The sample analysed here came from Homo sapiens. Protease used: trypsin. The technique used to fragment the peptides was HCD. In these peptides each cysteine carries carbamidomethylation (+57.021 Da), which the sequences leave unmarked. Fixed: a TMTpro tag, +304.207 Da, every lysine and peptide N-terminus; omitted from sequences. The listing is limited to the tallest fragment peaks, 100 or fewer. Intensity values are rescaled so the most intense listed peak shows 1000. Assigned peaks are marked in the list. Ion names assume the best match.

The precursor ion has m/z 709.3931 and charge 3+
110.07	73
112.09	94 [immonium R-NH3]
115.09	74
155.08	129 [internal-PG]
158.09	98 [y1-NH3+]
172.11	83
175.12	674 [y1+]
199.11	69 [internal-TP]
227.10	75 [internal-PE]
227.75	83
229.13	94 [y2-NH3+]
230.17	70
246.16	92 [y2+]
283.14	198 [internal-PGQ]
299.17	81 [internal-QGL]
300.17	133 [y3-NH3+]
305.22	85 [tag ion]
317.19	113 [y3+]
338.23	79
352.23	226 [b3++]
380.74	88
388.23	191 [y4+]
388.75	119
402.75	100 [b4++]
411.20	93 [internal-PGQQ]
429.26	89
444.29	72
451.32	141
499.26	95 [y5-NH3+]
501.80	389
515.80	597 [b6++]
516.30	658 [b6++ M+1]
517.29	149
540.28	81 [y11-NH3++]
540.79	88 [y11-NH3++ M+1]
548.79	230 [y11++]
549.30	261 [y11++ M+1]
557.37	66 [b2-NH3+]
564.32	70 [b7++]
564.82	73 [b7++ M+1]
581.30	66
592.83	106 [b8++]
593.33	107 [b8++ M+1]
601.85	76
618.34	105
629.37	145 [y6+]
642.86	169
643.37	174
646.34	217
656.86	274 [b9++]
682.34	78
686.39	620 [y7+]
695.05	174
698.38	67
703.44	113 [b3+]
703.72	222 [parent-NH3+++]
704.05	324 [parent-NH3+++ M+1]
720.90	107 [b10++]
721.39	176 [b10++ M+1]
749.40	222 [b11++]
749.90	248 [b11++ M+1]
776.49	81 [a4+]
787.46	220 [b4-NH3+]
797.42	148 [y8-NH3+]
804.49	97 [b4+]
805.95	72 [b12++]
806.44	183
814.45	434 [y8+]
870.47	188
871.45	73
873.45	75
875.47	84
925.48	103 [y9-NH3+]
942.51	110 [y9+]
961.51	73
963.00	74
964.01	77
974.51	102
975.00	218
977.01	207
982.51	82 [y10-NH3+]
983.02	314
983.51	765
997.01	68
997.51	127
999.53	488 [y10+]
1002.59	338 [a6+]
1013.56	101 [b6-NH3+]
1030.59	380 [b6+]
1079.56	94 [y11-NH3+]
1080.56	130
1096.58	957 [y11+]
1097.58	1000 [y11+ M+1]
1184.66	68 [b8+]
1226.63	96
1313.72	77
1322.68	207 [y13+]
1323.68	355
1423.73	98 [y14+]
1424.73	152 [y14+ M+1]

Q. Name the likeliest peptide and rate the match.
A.
1) RLETPEPGQQGLQAAAR, 0.99

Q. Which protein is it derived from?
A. Protein PIMREG (PIMREG, Q9BSJ6), residues 71 to 87.

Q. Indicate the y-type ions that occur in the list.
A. y1, y2, y3, y4, y6, y7, y8, y9, y10, y11, y13 and y14.

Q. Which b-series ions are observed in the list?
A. b3, b4, b6, b7, b8, b9, b10, b11 and b12.